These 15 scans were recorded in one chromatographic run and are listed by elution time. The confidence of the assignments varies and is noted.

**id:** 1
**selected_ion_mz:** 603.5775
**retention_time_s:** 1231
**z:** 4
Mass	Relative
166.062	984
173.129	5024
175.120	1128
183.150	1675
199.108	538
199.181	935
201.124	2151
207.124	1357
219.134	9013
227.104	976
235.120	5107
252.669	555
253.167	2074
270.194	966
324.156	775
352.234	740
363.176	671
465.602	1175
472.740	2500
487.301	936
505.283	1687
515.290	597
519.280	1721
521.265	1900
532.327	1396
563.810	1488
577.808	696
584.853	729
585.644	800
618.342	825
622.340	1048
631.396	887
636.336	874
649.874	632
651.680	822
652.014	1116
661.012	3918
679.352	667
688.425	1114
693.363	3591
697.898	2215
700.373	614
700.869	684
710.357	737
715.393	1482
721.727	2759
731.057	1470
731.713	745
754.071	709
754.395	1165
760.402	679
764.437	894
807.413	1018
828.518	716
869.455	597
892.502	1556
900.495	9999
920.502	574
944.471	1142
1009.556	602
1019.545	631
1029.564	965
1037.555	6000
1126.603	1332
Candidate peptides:
1. LRVYVGPDHPHQAQRPEPISL isolated at M+2 [0.95]
Formula: C108H169N33O30
Source protein: Large ribosomal subunit protein uL13 (rplM, A0A0K2GC42)
Residues whose order the peaks leave open: L1-R2, V3-Y4, P7-D8, P10-H11, A13-R15, P16-E17, S20-L21
Fragment matches: 199.108 internal PE-CO, 201.124 y2-H2O, 207.124 internal HP-CO, 219.134 y2, 227.104 internal PE, 235.120 internal HP, 253.167 b2-NH3, 270.194 b2, 324.156 internal PEP, 352.234 b3-NH3, 363.176 internal PHQ, 515.290 b4-NH3, 519.280 b9^2, 532.327 b4, 585.644 b15^3, 631.396 b5, 636.336 b11^2, 661.012 b17^3, 688.425 b6, 693.363 b18^3, 700.373 b12^2, 700.869 b12^2 isotope, 731.057 b19^3, 869.455 b15-NH3^2, 900.495 b8, 1009.556 a9, 1019.545 b9-H2O, 1037.555 b9

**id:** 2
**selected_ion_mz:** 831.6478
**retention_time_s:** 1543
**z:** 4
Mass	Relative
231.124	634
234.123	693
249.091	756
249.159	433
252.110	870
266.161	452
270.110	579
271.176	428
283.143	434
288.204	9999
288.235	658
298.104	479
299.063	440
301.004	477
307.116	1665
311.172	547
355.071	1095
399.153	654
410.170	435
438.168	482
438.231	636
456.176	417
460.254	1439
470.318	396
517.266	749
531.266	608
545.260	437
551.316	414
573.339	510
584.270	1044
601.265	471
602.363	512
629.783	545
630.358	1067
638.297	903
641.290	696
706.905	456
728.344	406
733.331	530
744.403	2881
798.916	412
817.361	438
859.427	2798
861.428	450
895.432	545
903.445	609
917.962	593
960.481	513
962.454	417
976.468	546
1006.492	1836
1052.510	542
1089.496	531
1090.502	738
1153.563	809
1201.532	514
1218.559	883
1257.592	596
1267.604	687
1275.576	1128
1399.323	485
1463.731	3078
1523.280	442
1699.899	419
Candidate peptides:
1. KHNHTDGLGEEGPN[Deamidated]GEGKPVNFFDNGIGDIR isolated at M+2 [0.90]
Formula: C142H213N43O50
Source protein: Transporter (NITMOv2_1616, A0A0K2GAS0)
Residues whose order the peaks leave open: K1-H2, N3-H4, T5-D6, G7-L8, P13-N14, G15-K18, P19-V20, G28-D29, I30-R31
Fragment matches: 252.110 internal HN, 266.161 b2, 270.110 internal GPN[Deamidated], 271.176 y2-NH3, 288.204 y2, 311.172 internal PVN, 399.153 internal EGPN[Deamidated], 410.170 internal FFD, 456.176 internal PN[Deamidated]GEG, 460.254 y4, 517.266 b4, 545.260 b10^2, 573.339 y5, 584.270 internal PN[Deamidated]GEGK, 601.265 b11-NH3^2, 629.783 b12-NH3^2, 630.358 y6, 638.297 b12^2, 733.331 b6, 744.403 y7, 859.427 y8, 903.445 b8, 917.962 y17^2, 960.481 b9, 1006.492 y9, 1052.510 y20^2, 1089.496 b10, 1090.502 b10 isotope, 1153.563 y10, 1201.532 b11-NH3, 1218.559 b11, 1257.592 y24-H2O^2, 1267.604 y11, 1275.576 b12, 1463.731 y13

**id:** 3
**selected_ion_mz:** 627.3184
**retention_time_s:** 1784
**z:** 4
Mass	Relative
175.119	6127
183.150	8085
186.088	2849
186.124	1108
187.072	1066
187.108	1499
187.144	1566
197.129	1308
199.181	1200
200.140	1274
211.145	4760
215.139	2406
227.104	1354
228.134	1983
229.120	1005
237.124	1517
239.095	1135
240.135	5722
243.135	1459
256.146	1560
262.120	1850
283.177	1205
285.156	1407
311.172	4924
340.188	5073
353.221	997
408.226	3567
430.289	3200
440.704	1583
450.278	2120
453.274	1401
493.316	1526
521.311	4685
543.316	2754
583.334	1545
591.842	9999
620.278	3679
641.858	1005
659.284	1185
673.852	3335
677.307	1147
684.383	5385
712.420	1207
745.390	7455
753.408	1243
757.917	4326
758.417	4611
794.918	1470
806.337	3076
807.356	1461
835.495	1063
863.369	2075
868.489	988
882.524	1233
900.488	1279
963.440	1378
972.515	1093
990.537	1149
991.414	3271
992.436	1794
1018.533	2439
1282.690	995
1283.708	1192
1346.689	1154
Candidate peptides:
1. FGSRGN[Deamidated]GEGQFNAPWGIAIDRVR isolated at M+1 [0.90]
Formula: C110H165N35O33
Source protein: Putative NHL repeat protein (NITMOv2_1342, A0A0K2G9Z7)
Residues whose order the peaks leave open: F1-N6, N12-A13, G16-D20, R21-V22
Fragment matches: 175.119 y1, 430.289 y3, 450.278 y8^2, 543.316 y9^2, 583.334 y10-NH3^2, 591.842 y10^2, 620.278 b6, 659.284 b7-H2O, 677.307 b7, 684.383 y12^2, 712.420 y6-NH3, 757.917 y13^2, 758.417 y13^2 isotope, 806.337 b8, 863.369 b9, 882.524 y8-NH3, 991.414 b10

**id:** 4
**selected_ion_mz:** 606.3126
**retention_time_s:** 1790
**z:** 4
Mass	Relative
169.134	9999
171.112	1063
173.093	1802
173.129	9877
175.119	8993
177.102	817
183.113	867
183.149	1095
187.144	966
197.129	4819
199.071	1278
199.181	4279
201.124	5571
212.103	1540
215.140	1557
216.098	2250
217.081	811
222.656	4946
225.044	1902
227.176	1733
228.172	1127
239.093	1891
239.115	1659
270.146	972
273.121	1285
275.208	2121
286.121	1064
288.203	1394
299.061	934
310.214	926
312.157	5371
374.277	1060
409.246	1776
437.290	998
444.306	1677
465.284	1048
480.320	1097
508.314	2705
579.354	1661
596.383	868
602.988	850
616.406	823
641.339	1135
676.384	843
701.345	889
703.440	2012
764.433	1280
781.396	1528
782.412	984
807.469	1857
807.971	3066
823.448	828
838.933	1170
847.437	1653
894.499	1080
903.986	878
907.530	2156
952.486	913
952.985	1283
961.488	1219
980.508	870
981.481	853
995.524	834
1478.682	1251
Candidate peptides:
1. ATMPVDISFDQADRLTTDIRR isolated at M+1 [0.85]
Formula: C102H169N31O35S
Source protein: Putative Heavy metal efflux pump, CzcA family, Acriflavine resistance protein B (NITMOv2_2410, A0A0K2GCY9)
Residues whose order the peaks leave open: A1-T2, M3-V5, S8-D18, I19-R20
Fragment matches: 173.093 b2, 175.119 y1, 222.656 y3^2, 286.121 b3-H2O, 312.157 internal PVD, 444.306 y3, 602.988 y15^3, 641.339 y16^3, 838.933 y14-NH3^2, 847.437 y14^2, 903.986 y15^2, 952.486 y16-H2O^2, 952.985 y16-NH3^2, 961.488 y16^2

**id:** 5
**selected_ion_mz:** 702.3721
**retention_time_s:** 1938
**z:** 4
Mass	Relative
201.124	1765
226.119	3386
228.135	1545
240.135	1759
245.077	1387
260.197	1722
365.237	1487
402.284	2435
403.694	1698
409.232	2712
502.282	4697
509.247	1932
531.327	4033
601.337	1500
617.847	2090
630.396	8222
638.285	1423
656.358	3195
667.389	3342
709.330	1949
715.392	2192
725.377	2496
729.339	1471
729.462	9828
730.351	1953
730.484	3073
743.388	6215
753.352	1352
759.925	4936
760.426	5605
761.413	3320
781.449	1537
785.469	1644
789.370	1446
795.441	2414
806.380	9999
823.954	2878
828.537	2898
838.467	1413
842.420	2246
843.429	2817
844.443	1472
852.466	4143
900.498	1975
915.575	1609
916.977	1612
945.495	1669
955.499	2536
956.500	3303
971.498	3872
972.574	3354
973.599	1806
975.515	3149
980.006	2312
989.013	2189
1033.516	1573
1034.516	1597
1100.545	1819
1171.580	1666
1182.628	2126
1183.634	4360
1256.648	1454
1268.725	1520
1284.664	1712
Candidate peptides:
1. IRTMPGSLDEALHNLEKDHQFLLK isolated at M+1 [0.75]
2. IRTMPGSLDEALHN[Deamidated]LEKDHQFLLK [0.10]
Source protein: Glutamine synthetase (glnA, A0A0K2G9R8)
Fragment matches under the best match: 260.197 y2, 502.282 b4, 509.247 internal KDHQ, 656.358 b6, 715.392 a7, 725.377 b7-H2O, 743.388 b7, 761.413 y12^2, 785.469 y6, 838.467 b8-H2O, 900.498 y7, 971.498 b9, 975.515 y16^2, 1100.545 b10, 1171.580 b11, 1284.664 b12

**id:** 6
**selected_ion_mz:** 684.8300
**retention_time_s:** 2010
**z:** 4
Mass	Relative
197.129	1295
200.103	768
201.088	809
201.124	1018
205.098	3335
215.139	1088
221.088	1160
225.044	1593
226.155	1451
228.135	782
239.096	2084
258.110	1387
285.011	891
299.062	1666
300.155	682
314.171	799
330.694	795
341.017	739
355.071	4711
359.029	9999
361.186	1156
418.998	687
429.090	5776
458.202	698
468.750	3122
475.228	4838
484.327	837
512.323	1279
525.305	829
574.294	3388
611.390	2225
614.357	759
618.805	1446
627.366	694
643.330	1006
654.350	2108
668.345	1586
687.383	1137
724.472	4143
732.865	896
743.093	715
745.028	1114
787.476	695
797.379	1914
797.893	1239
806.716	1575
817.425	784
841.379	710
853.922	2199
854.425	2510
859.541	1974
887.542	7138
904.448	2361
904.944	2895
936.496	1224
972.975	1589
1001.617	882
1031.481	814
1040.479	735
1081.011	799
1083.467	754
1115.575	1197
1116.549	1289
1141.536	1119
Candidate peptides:
1. FGIGEATDHTLEEVGQDFEVTRER isolated at M+1 [0.99]
Formula: C117H179N33O43
Source protein: RNA polymerase sigma factor SigA (rpoD, A0A0K2G9K6)
Residues whose order the peaks leave open: F1-G2, G4-E5, T7-D8, G15-D17, F18-E19, V20-R24
Fragment matches: 205.098 b2, 228.135 internal GIG, 258.110 internal GEA, 300.155 internal IGE, 330.694 y5^2, 468.750 y7^2, 618.805 y10^2, 668.345 y11^2, 732.865 y12^2, 797.379 y13^2, 806.716 y21^3, 853.922 y14^2, 854.425 y14^2 isotope, 904.448 y15^2, 904.944 y15^2 isotope, 936.496 y7, 972.975 y16^2, 1081.011 y18^2, 1116.549 y19^2

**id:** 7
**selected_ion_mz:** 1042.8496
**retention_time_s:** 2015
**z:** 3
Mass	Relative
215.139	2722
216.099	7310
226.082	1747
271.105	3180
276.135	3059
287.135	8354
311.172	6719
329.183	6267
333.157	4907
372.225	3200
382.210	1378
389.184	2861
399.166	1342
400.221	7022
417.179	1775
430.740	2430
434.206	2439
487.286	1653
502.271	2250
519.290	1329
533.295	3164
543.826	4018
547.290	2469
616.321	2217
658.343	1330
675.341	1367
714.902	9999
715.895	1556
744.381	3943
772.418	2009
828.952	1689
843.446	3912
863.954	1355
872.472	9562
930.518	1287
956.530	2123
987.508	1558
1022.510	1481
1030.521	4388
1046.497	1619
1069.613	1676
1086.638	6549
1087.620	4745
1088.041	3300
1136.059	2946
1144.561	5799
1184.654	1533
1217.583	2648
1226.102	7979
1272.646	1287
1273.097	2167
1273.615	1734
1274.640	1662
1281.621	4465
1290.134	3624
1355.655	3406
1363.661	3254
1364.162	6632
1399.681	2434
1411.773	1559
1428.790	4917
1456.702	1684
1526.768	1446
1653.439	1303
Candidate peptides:
1. ITNAFQYNNSNDSLDLNDLIVQTNSRR isolated at M+1 [0.98]
Formula: C131H209N41O48
Source protein: TonB-dependent receptor (NITMOv2_1614, A0A0K2GAR6)
Residues whose order the peaks leave open: I1-T2, S10-D12, L16-D18, V21-R27
Fragment matches: 215.139 b2, 216.099 internal TN, 276.135 internal FQ, 287.135 internal TNA, 311.172 b3-H2O, 329.183 b3, 333.157 internal NAF, 372.225 a4, 382.210 b4-H2O, 400.221 b4, 430.740 y7^2, 434.206 internal TNAF, 487.286 y8^2, 519.290 a5, 543.826 y9^2, 547.290 b5, 616.321 y5-NH3, 675.341 b6, 714.902 y12^2, 744.381 y6-NH3, 772.418 y13^2, 828.952 y14^2, 843.446 y7-NH3, 863.954 y15-NH3^2, 872.472 y15^2, 956.530 y8-NH3, 1030.521 y18^2, 1069.613 y9-NH3, 1086.638 y9, 1136.059 y20-NH3^2, 1144.561 y20^2, 1184.654 y10-NH3, 1217.583 y21-NH3^2, 1226.102 y21^2, 1281.621 y22-NH3^2, 1290.134 y22^2, 1363.661 y23^2, 1364.162 y23^2 isotope, 1411.773 y12-NH3, 1428.790 y12

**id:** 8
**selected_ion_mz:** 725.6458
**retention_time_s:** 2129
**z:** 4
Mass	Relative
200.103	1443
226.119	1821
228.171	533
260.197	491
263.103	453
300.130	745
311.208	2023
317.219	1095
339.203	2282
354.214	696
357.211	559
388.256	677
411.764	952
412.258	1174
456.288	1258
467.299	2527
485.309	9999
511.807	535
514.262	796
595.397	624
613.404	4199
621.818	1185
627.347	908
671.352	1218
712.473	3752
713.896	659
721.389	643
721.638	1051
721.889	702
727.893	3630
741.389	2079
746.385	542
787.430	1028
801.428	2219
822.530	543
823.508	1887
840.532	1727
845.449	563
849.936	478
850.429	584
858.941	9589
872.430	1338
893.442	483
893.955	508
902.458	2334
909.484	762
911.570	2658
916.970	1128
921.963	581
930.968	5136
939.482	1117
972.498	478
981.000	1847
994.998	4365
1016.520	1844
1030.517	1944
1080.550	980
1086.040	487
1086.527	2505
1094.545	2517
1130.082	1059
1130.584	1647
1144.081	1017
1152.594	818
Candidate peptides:
1. [Formyl]-DRLTINMVDRVLFDSGQAQVKPAGLK [0.50]
Fragment matches: 200.103 internal QA, 226.119 internal PAG, 228.171 internal VK, 260.197 y2, 263.103 internal FD, 300.130 b2, 317.219 y3, 339.203 internal PAGL, 354.214 internal KPAG, 388.256 y4, 412.258 y8-NH3^2, 456.288 y9^2, 485.309 y5, 511.807 y10-NH3^2, 514.262 b4, 613.404 y6, 621.818 b10^2, 627.347 b5, 671.352 b11^2, 712.473 y7, 721.389 parent-NH3^4, 721.638 parent-NH3^4 isotope, 721.889 parent-NH3^4 2nd isotope, 727.893 b12^2, 741.389 b6, 801.428 b13^2, 823.508 y8-NH3, 840.532 y8, 849.936 b14-H2O^2, 850.429 b14-NH3^2, 858.941 b14^2, 872.430 b7, 902.458 b15^2, 911.570 y9, 921.963 b16-H2O^2, 930.968 b16^2, 994.998 b17^2, 1030.517 b18^2, 1086.040 b19-NH3^2, 1086.527 b9, 1094.545 b19^2, 1144.081 b20^2

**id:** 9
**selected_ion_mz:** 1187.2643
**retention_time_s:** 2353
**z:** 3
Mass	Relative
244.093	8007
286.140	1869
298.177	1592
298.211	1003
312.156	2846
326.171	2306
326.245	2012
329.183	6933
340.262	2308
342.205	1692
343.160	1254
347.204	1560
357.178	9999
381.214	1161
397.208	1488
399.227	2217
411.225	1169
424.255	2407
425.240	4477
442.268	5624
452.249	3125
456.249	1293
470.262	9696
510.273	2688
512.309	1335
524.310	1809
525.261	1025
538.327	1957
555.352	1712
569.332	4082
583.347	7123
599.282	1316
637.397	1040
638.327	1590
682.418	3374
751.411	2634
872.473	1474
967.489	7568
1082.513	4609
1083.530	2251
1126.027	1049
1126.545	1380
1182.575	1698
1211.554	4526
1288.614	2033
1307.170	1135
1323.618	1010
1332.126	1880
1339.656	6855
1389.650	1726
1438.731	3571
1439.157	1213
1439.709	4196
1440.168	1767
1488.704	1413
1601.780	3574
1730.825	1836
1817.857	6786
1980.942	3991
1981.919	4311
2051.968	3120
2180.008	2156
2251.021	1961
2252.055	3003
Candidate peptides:
1. AGDILLVVDSPDIAQAYSEYVKEDSELQYATR isolated at M+1 [0.99]
Formula: C157H244N38O56
Source protein: Putative Acriflavine resistance protein A (NITMOv2_2411, A0A0K2GCZ0)
Residues whose order the peaks leave open: A1-D3, P11-D12, S25-E26, A30-R32
Fragment matches: 244.093 b3, 286.140 internal GDI, 326.171 internal PDI, 326.245 internal LLV, 329.183 a4, 340.262 internal ILL, 342.205 internal DIL, 347.204 y3, 357.178 b4, 397.208 internal PDIA, 399.227 internal GDIL, 442.268 a5, 452.249 b5-H2O, 470.262 b5, 510.273 y4, 555.352 a6, 583.347 b6, 638.327 y5, 682.418 b7, 751.411 y6, 967.489 y8, 1082.513 y9, 1126.027 y19^2, 1182.575 y20^2, 1211.554 y10, 1288.614 y22^2, 1323.618 y23-NH3^2, 1332.126 y23^2, 1339.656 y11, 1389.650 y24^2, 1438.731 y12, 1439.157 y25^2, 1488.704 y26^2, 1601.780 y13, 1730.825 y14, 1817.857 y15, 1980.942 y16, 2051.968 y17, 2180.008 y18, 2251.021 y19

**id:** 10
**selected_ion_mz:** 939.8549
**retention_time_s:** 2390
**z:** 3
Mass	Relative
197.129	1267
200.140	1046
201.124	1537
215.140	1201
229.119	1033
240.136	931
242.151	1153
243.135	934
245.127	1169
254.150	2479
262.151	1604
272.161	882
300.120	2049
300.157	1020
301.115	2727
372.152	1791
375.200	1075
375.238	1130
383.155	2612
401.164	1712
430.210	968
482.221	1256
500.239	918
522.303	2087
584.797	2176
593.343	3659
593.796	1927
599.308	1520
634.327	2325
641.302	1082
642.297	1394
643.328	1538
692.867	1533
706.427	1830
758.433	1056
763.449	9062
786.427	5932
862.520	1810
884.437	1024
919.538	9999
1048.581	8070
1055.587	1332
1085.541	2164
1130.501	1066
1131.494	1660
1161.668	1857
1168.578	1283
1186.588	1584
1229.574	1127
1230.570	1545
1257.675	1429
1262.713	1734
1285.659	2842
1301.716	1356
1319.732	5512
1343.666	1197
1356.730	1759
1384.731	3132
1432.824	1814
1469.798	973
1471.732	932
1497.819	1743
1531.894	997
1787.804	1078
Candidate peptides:
1. VRTPFGQPSDTVVLGTLEGVGIAFLSR isolated at M+1 [0.99]
Formula: C127H206N34O38
Source protein: S-methyl-5'-thioadenosine phosphorylase (mtnP, A0A0K2GHH8)
Residues whose order the peaks leave open: V1-Q7, P8-D10, S26-R27
Fragment matches: 197.129 internal TL-H2O, 201.124 internal TV, 215.140 internal TL, 242.151 internal GIA, 243.135 internal LE, 245.127 y2-NH3, 254.150 internal LGT-H2O, 262.151 y2, 272.161 internal LGT, 300.120 internal PSD, 300.157 internal LEG, 375.238 y3, 430.210 internal PFGQ, 500.239 internal PSDTV, 522.303 y4, 584.797 b11-H2O^2, 593.343 y5, 593.796 b11^2, 599.308 internal PSDTVV, 634.327 b12-H2O^2, 643.328 b12^2, 692.867 b13^2, 706.427 y6, 758.433 a7, 763.449 y7, 786.427 b7, 862.520 y8, 919.538 y9, 1048.581 y10, 1085.541 b10, 1161.668 y11, 1168.578 b11-H2O, 1186.588 b11, 1262.713 y12, 1285.659 b12, 1301.716 y13-H2O, 1319.732 y13, 1356.730 a13, 1384.731 b13, 1432.824 y14, 1497.819 b14, 1531.894 y15

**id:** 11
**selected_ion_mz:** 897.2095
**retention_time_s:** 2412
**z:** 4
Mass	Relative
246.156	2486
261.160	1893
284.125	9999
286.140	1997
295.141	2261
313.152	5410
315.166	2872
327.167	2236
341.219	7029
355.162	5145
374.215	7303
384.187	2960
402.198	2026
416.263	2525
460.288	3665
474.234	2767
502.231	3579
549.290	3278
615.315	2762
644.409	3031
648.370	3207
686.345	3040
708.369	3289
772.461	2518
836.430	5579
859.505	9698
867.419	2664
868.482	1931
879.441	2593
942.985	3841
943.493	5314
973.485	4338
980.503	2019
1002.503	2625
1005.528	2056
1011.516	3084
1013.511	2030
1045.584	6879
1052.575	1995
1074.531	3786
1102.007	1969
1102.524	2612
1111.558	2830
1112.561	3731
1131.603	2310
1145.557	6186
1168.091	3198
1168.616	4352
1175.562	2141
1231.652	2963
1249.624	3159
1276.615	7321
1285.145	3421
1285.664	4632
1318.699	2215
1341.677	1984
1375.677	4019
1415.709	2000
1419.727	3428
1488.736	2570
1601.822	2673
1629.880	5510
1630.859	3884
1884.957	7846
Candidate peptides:
1. ATAASPADAFLAYLAEHPADLLVMATHQYEGLAR isolated at M+1 [0.99]
Formula: C161H246N42O49S
Source protein: Putative Universal stress protein (NITMOv2_1043, A0A0K2G9E5)
Residues whose order the peaks leave open: A1-A4, P6-F10, A15-E16, P18-D20, Y29-E30, G31-L32, A33-R34
Fragment matches: 246.156 y2, 284.125 internal PAD, 315.166 b4, 327.167 internal AASP, 355.162 internal PADA, 384.187 b5-H2O, 402.198 b5, 416.263 y4, 502.231 internal PADAF, 615.315 internal PADAFL, 708.369 y6, 836.430 y7, 942.985 y17^2, 943.493 y17^2 isotope, 973.485 y8, 1002.503 y18-H2O^2, 1011.516 y18^2, 1074.531 y9, 1111.558 y20^2, 1145.557 y10, 1168.091 y21^2, 1249.624 y22^2, 1276.615 y11, 1285.145 y23^2, 1341.677 y24^2, 1375.677 y12, 1488.736 y13, 1601.822 y14, 1884.957 y17

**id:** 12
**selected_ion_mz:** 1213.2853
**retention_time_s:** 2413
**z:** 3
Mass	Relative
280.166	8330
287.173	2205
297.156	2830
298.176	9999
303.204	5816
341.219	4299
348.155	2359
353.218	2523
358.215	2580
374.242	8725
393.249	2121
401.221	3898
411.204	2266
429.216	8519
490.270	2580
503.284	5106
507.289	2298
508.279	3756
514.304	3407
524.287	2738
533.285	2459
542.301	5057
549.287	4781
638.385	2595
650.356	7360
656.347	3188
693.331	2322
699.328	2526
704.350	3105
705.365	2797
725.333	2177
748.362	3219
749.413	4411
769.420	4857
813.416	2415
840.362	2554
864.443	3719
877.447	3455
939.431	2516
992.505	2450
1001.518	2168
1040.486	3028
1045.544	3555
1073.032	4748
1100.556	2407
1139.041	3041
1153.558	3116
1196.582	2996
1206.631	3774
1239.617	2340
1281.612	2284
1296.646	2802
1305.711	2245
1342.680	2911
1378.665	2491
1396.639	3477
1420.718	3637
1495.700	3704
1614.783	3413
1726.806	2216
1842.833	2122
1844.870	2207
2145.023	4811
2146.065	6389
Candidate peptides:
1. LNLPSLMLYGGSIMPGTFQGHDVTIQDVFEAVGK isolated at M+3 [0.90]
Formula: C164H256N40O49S2
Source protein: Dihydroxy-acid dehydratase (ilvD, A0A0K2GGT9)
Residues whose order the peaks leave open: L1-L3, P4-L6, L8-M14, P15-Q19, G20-H21, T24-I25, V32-K34
Fragment matches: 280.166 internal LPS-H2O, 298.176 internal LPS, 303.204 y3, 341.219 b3, 348.155 internal FEA, 358.215 internal LML, 374.242 y4, 429.216 internal PSLM, 503.284 y5, 507.289 b5-H2O, 508.279 b5-NH3, 542.301 internal PSLML, 638.385 b6, 650.356 y6, 705.365 internal PSLMLY, 749.413 y7, 769.420 b7, 864.443 y8, 992.505 y9, 1073.032 y20^2, 1206.631 y11, 1305.711 y12, 1420.718 y13, 1614.783 y15, 2145.023 y20

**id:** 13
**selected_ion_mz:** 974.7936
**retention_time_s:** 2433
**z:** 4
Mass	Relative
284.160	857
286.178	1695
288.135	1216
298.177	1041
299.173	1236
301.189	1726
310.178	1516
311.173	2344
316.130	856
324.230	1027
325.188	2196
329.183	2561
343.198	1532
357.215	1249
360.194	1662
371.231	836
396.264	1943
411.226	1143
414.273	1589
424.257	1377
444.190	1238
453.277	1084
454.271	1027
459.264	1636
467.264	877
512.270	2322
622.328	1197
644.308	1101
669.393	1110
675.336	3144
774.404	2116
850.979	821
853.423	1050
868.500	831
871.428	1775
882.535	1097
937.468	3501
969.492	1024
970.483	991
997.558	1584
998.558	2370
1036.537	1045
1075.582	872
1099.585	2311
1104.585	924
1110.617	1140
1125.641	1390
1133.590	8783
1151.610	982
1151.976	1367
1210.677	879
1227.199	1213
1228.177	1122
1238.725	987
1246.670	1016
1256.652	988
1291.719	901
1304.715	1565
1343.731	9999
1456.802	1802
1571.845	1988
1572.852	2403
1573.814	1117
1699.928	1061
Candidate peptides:
1. LATGVGGLTWEQVKPLIESTLKDLPIPVYVYTTYK isolated at M+3 [0.95]
2. LATGVGGLTWEQ[Deamidated]VKPLIESTLKDLPIPVYVYTTYK isolated at M+2 [0.05]
Formula: C184H290N40O52
Source protein: Appr-1-p processing enzyme family protein (NITMOv2_0033, A0A0K2G7B8)
Residues whose order the peaks leave open: L1-T3, V5-L8, T9-K14, P15-L21, Y34-K35
Fragment matches under the best match: 286.178 b3, 288.135 internal TW, 310.178 y2, 316.130 internal WE, 324.230 internal PLI, 325.188 b4-H2O, 329.183 internal ATGV, 343.198 b4, 357.215 internal LKD, 360.194 internal PVY, 411.226 y3, 424.257 b5-H2O, 444.190 internal WEQ, 459.264 internal PVYV, 512.270 y4, 622.328 internal PVYVY, 669.393 b8, 675.336 y5, 774.404 y6, 937.468 y7, 1036.537 y8, 1075.582 y27^3, 1133.590 y9, 1210.677 b23-NH3^2, 1227.199 y21^2, 1246.670 y10, 1343.731 y11, 1456.802 y12, 1571.845 y13, 1572.852 y13 isotope, 1699.928 y14

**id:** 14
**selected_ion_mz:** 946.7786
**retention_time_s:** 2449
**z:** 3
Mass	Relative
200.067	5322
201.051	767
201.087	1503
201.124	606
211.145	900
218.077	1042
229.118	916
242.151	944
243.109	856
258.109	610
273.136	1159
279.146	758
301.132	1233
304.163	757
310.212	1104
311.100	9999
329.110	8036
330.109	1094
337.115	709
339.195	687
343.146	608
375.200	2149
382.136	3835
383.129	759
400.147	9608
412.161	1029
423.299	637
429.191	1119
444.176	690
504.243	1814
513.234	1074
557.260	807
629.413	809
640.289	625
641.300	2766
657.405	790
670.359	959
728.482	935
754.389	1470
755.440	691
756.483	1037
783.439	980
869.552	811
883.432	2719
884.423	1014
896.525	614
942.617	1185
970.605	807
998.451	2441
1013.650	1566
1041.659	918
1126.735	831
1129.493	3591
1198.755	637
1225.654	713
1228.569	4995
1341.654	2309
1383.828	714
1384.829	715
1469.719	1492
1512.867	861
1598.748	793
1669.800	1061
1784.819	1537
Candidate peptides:
1. [Formyl]-DGQALQNWLDAEQIVMDEIHEARE [0.85]
Formula: C120H184N34O44S
Source protein: DUF2934 domain-containing protein (NITMOv2_3827, A0A0K2GGZ9)
Residues whose order the peaks leave open: D1-G2, N7-L9, I19-H20, R23-E24
Fragment matches: 201.051 b2, 201.087 internal AE, 201.124 internal LD-CO, 229.118 internal LD, 242.151 internal LQ, 243.109 internal QN, 258.109 internal EQ, 273.136 internal NW-CO, 301.132 internal NW, 304.163 y2, 311.100 b3-H2O, 329.110 b3, 375.200 y3, 382.136 b4-H2O, 400.147 b4, 429.191 internal QNW, 444.176 internal DAEQ, 504.243 y4, 513.234 b5, 641.300 b6, 754.389 y6, 883.432 y7, 998.451 y8, 1129.493 y9, 1228.569 y10, 1341.654 y11, 1469.719 y12, 1598.748 y13, 1669.800 y14, 1784.819 y15

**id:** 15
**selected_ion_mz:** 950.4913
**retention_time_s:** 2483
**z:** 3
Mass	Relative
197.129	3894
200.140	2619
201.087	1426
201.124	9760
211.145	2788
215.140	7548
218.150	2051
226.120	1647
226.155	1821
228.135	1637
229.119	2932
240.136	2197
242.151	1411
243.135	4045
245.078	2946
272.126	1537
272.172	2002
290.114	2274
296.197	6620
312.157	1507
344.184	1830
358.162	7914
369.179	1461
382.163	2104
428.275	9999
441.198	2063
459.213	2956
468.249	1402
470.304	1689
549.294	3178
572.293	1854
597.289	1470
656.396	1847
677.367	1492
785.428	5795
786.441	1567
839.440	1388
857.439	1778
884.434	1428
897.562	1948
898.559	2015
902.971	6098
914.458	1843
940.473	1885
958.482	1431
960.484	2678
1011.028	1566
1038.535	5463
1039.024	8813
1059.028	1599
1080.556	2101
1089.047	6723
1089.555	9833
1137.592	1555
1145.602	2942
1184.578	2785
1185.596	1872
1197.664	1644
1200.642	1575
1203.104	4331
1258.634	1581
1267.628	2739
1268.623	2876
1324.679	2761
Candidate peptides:
1. VTLEDLTGVDEIFTILMGDEVEPRR isolated at M+2 [0.90]
Formula: C124H203N31O43S
Source protein: DNA gyrase subunit B (gyrB, A0A0K2G792)
Residues whose order the peaks leave open: V1-T2, G8-V9, E11-D19, V21-E22, P23-R25
Fragment matches: 201.124 b2, 272.126 internal GVD, 296.197 b3-H2O, 344.184 internal TLE, 358.162 internal LED, 428.275 y3, 459.213 internal TLED, 656.396 y5, 785.428 y6, 902.971 y15^2, 960.484 y16^2, 1038.535 y18^2, 1080.556 y19-NH3^2, 1089.047 y19^2, 1089.555 y19^2 isotope, 1145.602 y20^2, 1184.578 y10-NH3, 1203.104 y21^2, 1258.634 y22-H2O^2, 1267.628 y22^2

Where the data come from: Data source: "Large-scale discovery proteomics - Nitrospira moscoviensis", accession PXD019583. The sample comes from Nitrospira moscoviensis. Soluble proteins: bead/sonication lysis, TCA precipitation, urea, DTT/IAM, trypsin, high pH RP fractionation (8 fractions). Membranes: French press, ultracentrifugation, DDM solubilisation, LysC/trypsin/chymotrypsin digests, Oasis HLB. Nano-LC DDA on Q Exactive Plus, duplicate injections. Recorded for this sample: strain: M-1; genome: NZ_CP011801.1; material: cells; medium: NOB mineral salts medium with nitrite; setting: membrane bioreactor, steady state; extract: membrane protein fraction (DDM solubilised). Cleaved with trypsin.